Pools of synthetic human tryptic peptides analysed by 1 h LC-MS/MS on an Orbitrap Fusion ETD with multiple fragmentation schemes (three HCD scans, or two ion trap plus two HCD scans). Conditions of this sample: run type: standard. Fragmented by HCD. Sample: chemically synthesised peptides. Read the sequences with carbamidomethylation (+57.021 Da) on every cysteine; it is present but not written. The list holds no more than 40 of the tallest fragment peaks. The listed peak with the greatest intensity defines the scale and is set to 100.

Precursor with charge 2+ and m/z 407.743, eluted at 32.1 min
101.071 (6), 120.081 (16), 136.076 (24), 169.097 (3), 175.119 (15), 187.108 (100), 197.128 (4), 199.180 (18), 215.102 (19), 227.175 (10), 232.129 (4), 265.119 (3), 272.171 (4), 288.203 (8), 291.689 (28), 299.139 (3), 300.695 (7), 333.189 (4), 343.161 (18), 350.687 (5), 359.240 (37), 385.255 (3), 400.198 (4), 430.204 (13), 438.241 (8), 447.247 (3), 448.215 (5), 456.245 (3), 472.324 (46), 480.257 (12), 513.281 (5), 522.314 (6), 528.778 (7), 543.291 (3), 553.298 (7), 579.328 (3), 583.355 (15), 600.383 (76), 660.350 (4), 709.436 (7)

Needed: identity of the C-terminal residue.
Arginine, i.e. R.

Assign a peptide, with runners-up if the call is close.
1. DVQLAIR, 98%

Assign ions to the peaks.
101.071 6 Imm-Q
120.081 16 ?
136.076 24 ?
169.097 3 ?
175.119 15 y1
187.108 100 a2
197.128 4 ?
199.180 18 ?
215.102 19 b2
227.175 10 ?
232.129 4 ?
265.119 3 ?
272.171 4 ?
288.203 8 y2
291.689 28 ?
299.139 3 ?
300.695 7 y5++
333.189 4 ?
343.161 18 b3
350.687 5 ?
359.240 37 y3
385.255 3 ?
400.198 4 ?
430.204 13 ?
438.241 8 ?
447.247 3 ?
448.215 5 ?
456.245 3 b4
472.324 46 y4
480.257 12 ?
513.281 5 ?
522.314 6 ?
528.778 7 ?
543.291 3 ?
553.298 7 ?
579.328 3 ?
583.355 15 y5-NH3
600.383 76 y5
660.350 4 ?
709.436 7 ?

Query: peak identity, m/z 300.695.
The peak at m/z 300.695 belongs to y5++, i.e. the last 5 residues (QLAIR), charge 2+.